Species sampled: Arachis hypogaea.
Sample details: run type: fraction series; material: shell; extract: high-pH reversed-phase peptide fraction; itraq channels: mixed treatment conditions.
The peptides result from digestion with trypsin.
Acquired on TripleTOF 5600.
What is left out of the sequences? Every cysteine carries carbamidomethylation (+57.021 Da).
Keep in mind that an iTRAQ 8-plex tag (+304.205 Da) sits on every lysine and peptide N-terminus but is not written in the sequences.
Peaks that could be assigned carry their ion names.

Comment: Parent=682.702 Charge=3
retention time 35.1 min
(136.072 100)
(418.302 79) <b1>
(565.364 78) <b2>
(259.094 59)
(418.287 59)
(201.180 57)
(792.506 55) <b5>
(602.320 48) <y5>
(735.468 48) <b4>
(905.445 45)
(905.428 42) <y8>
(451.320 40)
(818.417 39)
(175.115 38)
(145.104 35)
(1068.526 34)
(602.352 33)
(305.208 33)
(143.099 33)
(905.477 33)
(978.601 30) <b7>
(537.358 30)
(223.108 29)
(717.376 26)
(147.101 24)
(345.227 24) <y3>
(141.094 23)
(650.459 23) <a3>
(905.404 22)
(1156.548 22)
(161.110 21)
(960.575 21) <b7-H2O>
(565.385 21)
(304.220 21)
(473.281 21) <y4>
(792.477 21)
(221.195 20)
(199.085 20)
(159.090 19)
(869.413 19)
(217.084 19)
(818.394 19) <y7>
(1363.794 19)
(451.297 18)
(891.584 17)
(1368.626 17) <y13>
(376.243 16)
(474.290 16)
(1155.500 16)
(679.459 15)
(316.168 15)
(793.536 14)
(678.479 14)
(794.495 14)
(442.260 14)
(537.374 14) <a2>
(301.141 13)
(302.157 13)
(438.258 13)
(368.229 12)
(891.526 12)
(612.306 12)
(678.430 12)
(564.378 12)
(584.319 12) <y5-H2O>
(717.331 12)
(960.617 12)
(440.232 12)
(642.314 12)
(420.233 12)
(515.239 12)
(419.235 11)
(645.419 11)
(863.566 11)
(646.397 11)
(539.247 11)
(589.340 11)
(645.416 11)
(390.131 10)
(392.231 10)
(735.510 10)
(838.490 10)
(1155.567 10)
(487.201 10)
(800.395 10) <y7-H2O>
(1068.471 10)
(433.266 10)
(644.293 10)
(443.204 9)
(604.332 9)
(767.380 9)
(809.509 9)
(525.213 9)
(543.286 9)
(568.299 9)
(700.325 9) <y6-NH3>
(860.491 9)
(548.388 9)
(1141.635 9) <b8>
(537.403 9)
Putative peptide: LFIGGVSYSTDEQGLR
Probability: 0.99
Could also be: none found
Modifications: only the fixed ones
Molecular formula: C84[13C]7H144N23[15N]O29
Explained intensity: 26%
Cleavages seen: 11 of 15
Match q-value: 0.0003
Observed mass: 2045.084 Da
Order taken from the database: V6-S7, T10-D11, G14-R16